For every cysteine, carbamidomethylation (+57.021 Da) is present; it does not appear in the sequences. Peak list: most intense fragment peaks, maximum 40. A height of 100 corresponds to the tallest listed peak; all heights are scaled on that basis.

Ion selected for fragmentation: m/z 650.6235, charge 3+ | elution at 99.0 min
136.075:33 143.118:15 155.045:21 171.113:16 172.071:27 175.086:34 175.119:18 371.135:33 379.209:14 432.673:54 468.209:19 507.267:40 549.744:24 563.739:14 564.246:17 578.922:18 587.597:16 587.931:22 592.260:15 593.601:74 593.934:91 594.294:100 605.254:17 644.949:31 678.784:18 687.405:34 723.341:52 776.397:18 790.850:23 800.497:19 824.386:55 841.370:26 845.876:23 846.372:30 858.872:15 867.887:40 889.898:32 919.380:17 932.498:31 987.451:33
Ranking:
1. GNPTVEVEVYTESGAFGR plus a calcium ion in place of two protons (+37.947 Da), site not determined (90%)
Protein: Enolase (eno, A0ABN3ZFQ3)
Organism: Bacillus atrophaeus
Fragment ions:
136.075 33 immonium Y
143.118 15 ?
155.045 21 b2-NH3
171.113 16 ?
172.071 27 b2
175.086 34 ?
175.119 18 y1
371.135 33 ?
379.209 14 y3
432.673 54 ?
468.209 19 ?
507.267 40 y5
549.744 24 ?
563.739 14 ?
564.246 17 ?
578.922 18 ?
587.597 16 ?
587.931 22 ?
592.260 15 ?
593.601 74 y16+++
593.934 91 y16+++ iso1
594.294 100 y6
605.254 17 ?
644.949 31 prec-NH3+++
678.784 18 ?
687.405 34 ?
723.341 52 y7
776.397 18 ?
790.850 23 y14++
800.497 19 ?
824.386 55 y8
841.370 26 y15++
845.876 23 ?
846.372 30 ?
858.872 15 ?
867.887 40 ?
889.898 32 y16++
919.380 17 ?
932.498 31 ?
987.451 33 y9

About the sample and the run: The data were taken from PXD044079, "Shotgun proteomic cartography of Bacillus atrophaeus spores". Species sampled: Bacillus atrophaeus ATCC 9372. Experimental condition: strain: ATCC 9372; material: spores; extract: SDS-PAGE single band, trypsin digest. Digested with trypsin. The spectra were recorded on Q Exactive HF.